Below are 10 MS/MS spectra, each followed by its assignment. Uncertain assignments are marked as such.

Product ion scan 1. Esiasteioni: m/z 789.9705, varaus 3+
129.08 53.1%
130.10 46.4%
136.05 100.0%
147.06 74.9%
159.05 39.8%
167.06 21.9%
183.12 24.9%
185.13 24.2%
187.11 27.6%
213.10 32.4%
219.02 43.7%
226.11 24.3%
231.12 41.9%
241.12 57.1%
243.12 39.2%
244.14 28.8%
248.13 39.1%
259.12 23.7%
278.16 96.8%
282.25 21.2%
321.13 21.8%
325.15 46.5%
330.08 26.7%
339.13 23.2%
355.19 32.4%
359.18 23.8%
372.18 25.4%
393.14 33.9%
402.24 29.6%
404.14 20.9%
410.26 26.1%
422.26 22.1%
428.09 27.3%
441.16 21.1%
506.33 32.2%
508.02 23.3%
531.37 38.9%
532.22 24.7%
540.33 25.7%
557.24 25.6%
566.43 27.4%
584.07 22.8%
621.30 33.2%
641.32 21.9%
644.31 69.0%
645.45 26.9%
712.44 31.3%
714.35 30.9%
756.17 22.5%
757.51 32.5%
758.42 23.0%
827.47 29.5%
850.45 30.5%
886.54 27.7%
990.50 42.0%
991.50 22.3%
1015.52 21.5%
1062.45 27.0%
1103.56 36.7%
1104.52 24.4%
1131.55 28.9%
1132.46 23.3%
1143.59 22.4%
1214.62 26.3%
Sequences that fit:
* EENQTGPTTT(ph)PS(ph)DTQDLDMK, long shot, 25%
* EENQT(ph)GPTTTPS(ph)DTQDLDMK, long shot, 20%
* EENQT(ph)GPTTT(ph)PSDTQDLDMK, long shot, 10%
* EENQTGPTT(ph)TPS(ph)DTQDLDMK, long shot, 5%
Same sequence; the site is what is uncertain.
Fragment annotation for the leading candidate:
mz,ion
147.06,y1 +K
278.16,y2 +M
393.14,y3 +D
506.33,y4 +L
621.30,y5 +D
850.45,y7 +TQ
1132.46,y9 +S(ph)D
259.12,b2 +EE
187.11,b3 2+ +N
129.08,y1-H2O
1131.55,y10-H3PO4
566.43,y10-H3PO4 2+
241.12,b2-H2O
641.32,b6-H2O
1062.45,b19-H3PO4 2+
231.12,a2
756.17,y12 2+ or b7
757.51,parent-H3PO4 3+

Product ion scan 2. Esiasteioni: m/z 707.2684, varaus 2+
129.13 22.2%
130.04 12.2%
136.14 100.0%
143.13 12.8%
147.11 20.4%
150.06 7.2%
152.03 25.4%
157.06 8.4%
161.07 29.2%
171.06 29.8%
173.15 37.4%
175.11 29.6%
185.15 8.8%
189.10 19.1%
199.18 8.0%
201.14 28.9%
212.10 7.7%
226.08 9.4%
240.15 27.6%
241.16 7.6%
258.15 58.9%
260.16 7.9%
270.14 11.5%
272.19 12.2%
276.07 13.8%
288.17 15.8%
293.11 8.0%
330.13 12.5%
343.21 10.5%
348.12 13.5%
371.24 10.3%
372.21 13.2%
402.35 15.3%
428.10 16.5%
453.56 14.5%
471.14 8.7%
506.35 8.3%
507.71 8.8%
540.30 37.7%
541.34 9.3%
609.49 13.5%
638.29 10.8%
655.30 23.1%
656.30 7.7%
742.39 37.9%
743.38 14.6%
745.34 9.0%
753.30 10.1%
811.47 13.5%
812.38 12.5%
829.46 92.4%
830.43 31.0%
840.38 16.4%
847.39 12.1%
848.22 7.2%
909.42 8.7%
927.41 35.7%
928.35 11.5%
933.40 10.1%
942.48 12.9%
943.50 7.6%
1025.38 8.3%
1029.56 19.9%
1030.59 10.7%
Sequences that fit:
* TSSLSSDS(ph)S(ph)NLR, toss-up, 50%
* TSSLSS(ph)DSS(ph)NLR, long shot, 30%
* TSSLSS(ph)DS(ph)SNLR, long shot, 10%
* TSSLS(ph)SDSS(ph)NLR, long shot, 5%
Same sequence; the site is what is uncertain.
Fragment annotation for the leading candidate:
mz,ion
175.11,y1 +R
288.17,y2 +L
402.35,y3 +N
1025.38,y8
189.10,b2 +TS
276.07,b3 +S
157.06,y1-H2O
270.14,y2-H2O
471.14,y4-H3PO4
638.29,y5-H3PO4
753.30,y6-H3PO4
840.38,y7-H3PO4
927.41,y8-H3PO4
171.06,b2-H2O
258.15,b3-H2O
371.24,b4-H2O
161.07,a2
928.35,y8-H3PO4 13C

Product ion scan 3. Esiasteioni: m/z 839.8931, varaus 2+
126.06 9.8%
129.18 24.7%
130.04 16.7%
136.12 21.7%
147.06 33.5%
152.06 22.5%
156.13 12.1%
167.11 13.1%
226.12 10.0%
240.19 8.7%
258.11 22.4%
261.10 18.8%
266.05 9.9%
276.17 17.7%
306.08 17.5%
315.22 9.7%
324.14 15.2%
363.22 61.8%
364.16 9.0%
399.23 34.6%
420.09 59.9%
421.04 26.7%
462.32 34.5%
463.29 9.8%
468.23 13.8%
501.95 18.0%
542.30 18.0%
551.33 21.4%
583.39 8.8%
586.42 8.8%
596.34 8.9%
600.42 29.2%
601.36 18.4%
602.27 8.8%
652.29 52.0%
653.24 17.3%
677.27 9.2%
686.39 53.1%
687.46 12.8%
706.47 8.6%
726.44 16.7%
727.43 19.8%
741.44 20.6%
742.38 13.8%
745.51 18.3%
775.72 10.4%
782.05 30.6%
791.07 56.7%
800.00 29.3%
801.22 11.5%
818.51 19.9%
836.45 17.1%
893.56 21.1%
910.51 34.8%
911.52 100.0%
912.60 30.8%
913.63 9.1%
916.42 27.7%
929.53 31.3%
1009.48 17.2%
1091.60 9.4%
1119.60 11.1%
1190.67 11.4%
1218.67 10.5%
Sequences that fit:
* AGGGRPSS(ph)PSPSVVSEK, likely, 75%
* AGGGRPSSPS(ph)PSVVSEK, long shot, 20%
Same sequence; the site is what is uncertain.
Fragment annotation for the leading candidate:
mz,ion
147.06,y1 +K
276.17,y2 +E
363.22,y3 +S
462.32,y4 +V
745.51,y7 +PSV
929.53,y9 +PS
129.18,b2 +AG
399.23,b5 +GGR
583.39,b7 +PS
727.43,y7-H2O
652.29,b8-H3PO4
836.45,b10-H3PO4
916.42,b10-H2O
1119.60,b13-H3PO4
1218.67,b14-H3PO4
791.07,parent-H3PO4 2+
364.16,y3 13C
463.29,y4 13C
653.24,b8-H3PO4 13C

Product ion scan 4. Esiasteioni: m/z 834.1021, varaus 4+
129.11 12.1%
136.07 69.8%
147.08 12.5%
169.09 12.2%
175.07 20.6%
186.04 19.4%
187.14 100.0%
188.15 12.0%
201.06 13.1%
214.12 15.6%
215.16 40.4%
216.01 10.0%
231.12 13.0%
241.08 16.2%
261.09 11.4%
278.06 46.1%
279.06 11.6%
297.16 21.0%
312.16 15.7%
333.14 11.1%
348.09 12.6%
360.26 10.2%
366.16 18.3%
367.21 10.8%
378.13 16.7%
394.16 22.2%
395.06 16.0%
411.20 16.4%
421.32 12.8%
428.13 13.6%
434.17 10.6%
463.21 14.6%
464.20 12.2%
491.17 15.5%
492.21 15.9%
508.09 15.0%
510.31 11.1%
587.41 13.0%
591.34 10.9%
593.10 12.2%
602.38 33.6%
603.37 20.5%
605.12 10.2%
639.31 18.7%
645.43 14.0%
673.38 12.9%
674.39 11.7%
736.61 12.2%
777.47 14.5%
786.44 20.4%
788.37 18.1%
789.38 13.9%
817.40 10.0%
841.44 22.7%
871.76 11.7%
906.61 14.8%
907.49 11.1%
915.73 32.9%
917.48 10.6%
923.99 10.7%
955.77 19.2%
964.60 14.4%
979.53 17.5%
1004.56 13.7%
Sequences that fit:
* TLYNVEEEDNT(ph)PSTHFS(ph)PPSSPSM(ox)VVHR, long shot, 20%
* TLYNVEEEDNTPSTHFS(ph)PPSS(ph)PSM(ox)VVHR, long shot, 20%
* TLYNVEEEDNTPS(ph)THFS(ph)PPSSPSM(ox)VVHR, long shot, 10%
* TLYNVEEEDNT(ph)PSTHFSPPSS(ph)PSM(ox)VVHR, long shot, 10%
Same sequence; the site is what is uncertain.
Fragment annotation for the leading candidate:
mz,ion
175.07,y1 +R
312.16,y2 +H
411.20,y3 +V
510.31,y4 +V
841.44,y7 +PSM(ox)
421.32,y7 2+
215.16,b2 +TL
378.13,b3 +Y
492.21,b4 +N
591.34,b5 +V
979.53,b16 2+
394.16,y3-NH3
639.31,y5-H2O
788.37,b14-H3PO4 2+
187.14,a2
136.07,imm(Y)

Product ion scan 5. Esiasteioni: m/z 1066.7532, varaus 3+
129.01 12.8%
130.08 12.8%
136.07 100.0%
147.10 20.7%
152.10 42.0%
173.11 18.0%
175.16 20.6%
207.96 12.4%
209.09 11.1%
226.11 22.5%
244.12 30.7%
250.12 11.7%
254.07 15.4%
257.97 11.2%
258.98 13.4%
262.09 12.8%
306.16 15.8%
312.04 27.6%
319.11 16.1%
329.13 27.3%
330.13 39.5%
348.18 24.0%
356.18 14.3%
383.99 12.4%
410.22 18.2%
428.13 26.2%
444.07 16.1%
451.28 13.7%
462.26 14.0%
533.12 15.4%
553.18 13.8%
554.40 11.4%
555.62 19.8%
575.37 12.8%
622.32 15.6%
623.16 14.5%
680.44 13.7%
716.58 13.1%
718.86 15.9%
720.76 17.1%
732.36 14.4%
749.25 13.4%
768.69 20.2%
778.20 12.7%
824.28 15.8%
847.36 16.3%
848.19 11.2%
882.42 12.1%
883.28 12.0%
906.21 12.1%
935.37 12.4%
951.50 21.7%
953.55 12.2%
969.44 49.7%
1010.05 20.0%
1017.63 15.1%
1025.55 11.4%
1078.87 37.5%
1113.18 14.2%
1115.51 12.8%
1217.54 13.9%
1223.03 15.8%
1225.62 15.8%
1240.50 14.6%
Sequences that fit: unknown

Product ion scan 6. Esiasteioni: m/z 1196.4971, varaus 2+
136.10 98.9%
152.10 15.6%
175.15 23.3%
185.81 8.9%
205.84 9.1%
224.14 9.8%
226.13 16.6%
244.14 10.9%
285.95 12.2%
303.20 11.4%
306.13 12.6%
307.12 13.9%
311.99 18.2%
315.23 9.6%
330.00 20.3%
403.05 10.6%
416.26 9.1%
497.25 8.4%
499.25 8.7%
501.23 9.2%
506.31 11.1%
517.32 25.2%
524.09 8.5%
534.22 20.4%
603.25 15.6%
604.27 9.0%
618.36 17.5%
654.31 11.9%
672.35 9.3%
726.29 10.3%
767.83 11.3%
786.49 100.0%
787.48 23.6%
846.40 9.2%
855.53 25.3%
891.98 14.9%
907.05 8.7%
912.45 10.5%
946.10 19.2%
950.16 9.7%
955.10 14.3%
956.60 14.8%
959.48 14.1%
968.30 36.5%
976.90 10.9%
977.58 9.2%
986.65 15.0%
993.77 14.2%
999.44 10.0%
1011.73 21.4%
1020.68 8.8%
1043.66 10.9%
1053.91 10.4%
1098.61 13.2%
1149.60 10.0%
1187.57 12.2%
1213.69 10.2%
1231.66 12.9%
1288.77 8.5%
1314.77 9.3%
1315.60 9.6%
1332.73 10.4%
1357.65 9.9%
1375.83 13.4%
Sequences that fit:
* SSS(ph)PGAGGGHSTSTSTS(ph)PATTLQR, toss-up, 50%
* S(ph)SSPGAGGGHSTSTSTS(ph)PATTLQR, long shot, 20%
* SS(ph)SPGAGGGHSTSTSTS(ph)PATTLQR, long shot, 20%
Same sequence; the site is what is uncertain.
Fragment annotation for the leading candidate:
mz,ion
303.20,y2 +QR
416.26,y3 +L
517.32,y4 +T
618.36,y5 +T
786.49,y7 +PA
672.35,y6-NH3
855.53,y8-H3PO4
956.60,y9-H3PO4
1043.66,y10-H3PO4
1231.66,y12-H3PO4
1332.73,y13-H3PO4
244.14,b3-H3PO4
175.15,y1 or b2
1187.57,parent-H2O 2+
787.48,y7 13C

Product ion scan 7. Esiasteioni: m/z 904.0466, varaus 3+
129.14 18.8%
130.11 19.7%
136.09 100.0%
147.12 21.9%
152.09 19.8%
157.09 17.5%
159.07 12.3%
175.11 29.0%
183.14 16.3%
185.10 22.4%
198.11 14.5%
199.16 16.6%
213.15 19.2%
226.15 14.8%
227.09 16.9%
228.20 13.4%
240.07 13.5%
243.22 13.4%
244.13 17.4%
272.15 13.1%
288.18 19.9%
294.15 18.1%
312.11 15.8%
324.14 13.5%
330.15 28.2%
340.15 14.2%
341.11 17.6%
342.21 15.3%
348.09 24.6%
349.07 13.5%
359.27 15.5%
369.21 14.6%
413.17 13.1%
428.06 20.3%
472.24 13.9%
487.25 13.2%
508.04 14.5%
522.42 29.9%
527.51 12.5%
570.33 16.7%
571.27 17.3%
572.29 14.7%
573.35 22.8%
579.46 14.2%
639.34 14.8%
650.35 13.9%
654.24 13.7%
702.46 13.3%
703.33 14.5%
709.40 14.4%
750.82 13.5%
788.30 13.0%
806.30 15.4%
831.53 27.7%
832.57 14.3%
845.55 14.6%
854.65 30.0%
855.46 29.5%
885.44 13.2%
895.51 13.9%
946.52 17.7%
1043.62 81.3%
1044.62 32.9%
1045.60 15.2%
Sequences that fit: none found

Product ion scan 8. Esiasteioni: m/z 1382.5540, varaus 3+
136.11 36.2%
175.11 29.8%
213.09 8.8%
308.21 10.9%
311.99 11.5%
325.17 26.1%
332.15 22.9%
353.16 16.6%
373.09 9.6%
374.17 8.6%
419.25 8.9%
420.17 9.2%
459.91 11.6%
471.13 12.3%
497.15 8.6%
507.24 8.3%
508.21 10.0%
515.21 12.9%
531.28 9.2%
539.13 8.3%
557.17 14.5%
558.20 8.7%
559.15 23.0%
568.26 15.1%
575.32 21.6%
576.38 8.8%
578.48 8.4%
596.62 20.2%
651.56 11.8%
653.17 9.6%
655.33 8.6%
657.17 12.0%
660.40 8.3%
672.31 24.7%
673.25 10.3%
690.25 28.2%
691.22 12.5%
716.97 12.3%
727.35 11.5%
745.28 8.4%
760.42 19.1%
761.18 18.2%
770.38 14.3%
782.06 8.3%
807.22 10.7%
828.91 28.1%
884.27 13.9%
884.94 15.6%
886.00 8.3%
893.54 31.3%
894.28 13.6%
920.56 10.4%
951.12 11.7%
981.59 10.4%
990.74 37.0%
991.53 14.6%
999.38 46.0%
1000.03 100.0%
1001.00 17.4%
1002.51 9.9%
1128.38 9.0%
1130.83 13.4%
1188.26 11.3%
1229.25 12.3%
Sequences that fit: no confident match

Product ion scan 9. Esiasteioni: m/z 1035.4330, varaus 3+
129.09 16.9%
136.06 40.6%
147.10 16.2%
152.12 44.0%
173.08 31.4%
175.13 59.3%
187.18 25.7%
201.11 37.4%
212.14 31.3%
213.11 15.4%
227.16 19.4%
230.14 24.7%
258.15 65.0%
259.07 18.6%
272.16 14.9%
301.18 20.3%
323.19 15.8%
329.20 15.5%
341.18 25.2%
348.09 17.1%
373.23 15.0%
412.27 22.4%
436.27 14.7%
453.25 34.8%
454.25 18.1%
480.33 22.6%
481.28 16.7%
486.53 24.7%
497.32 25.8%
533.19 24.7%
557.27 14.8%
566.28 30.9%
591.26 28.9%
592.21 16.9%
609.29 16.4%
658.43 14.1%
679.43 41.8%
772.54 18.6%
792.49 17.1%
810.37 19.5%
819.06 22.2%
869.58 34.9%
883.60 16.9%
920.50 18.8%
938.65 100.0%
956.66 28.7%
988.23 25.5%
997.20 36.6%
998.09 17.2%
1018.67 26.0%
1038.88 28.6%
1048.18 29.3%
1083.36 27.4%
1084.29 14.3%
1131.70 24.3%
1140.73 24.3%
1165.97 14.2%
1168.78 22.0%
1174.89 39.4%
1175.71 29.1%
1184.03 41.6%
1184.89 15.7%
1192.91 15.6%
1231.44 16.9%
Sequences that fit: unknown

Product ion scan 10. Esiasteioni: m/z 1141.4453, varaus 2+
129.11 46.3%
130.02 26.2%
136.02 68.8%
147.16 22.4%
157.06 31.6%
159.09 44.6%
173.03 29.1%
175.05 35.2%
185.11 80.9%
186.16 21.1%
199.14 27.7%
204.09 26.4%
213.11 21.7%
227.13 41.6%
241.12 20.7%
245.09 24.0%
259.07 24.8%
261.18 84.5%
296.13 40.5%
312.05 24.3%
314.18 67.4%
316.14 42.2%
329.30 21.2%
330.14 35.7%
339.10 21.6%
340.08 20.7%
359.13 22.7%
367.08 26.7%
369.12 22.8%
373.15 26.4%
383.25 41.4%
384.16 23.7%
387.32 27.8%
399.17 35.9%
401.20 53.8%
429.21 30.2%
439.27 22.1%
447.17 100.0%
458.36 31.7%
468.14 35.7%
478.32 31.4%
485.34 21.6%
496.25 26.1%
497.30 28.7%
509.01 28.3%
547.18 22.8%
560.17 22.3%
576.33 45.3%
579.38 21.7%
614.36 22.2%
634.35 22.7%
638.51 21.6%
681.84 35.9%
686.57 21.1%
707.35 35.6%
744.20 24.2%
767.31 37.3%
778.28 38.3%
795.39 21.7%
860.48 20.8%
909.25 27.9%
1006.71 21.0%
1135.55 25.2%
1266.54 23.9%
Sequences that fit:
* SPESLS(ph)S(ph)PAMEDLAMEWGGK, very likely, 90%
Fragment annotation:
mz,ion
147.16,y1 +K
204.09,y2 +G
261.18,y3 +G
447.17,y4 +W
576.33,y5 +E
707.35,y6 +M
778.28,y7 +A
1135.55,y10 +EDL
1266.54,y11 +M
185.11,b2 +SP
314.18,b3 +E
401.20,b4 +S
129.11,y1-H2O
429.21,y4-H2O
296.13,b3-H2O
383.25,b4-H2O
496.25,b5-H2O
497.30,b5-NH3
157.06,a2
373.15,a4
159.09,imm(W)

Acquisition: Species sampled: Mus musculus. Spectra were acquired on Orbitrap Fusion Lumos. Fragment tolerance: 0.5 m/z.